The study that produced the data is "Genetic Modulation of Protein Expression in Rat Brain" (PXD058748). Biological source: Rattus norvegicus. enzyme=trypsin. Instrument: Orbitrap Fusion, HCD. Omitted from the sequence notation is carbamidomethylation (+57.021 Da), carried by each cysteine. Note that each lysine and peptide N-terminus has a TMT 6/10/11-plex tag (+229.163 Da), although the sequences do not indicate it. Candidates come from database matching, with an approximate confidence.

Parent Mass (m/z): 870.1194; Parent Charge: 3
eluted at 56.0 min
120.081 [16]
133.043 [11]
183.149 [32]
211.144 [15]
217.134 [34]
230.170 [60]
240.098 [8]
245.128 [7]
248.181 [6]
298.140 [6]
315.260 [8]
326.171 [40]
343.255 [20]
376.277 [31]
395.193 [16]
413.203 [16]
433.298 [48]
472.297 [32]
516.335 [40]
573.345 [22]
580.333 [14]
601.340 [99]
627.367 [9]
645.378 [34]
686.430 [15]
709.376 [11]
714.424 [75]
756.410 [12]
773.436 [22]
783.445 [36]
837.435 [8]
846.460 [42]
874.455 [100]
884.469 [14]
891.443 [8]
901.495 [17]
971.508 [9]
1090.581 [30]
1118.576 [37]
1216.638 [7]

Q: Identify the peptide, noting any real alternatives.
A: LEELCPFPLDSLQQEM[Oxidation]GK
Reliability: 99%

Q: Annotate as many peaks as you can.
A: 120.081 [immonium F], 133.043 [immonium C(cam)], 183.149 [internal PL-CO], 211.144 [internal PL], 217.134 [internal PF-CO], 230.170 [tag ion], 245.128 [internal PF], 315.260 [a1], 326.171 [internal PLD], 343.255 [b1], 376.277 [y1], 413.203 [internal PLDS], 433.298 [y2], 472.297 [b2], 516.335 [y3-CH4SO], 573.345 [a3], 580.333 [y3], 601.340 [b3], 645.378 [y4-CH4SO], 686.430 [a4], 709.376 [y4], 714.424 [b4], 773.436 [y5-CH4SO], 837.435 [y5], 846.460 [a5], 874.455 [b5], 901.495 [y6-CH4SO], 971.508 [b6], 1090.581 [a7], 1118.576 [b7], 1216.638 [y9-CH4SO]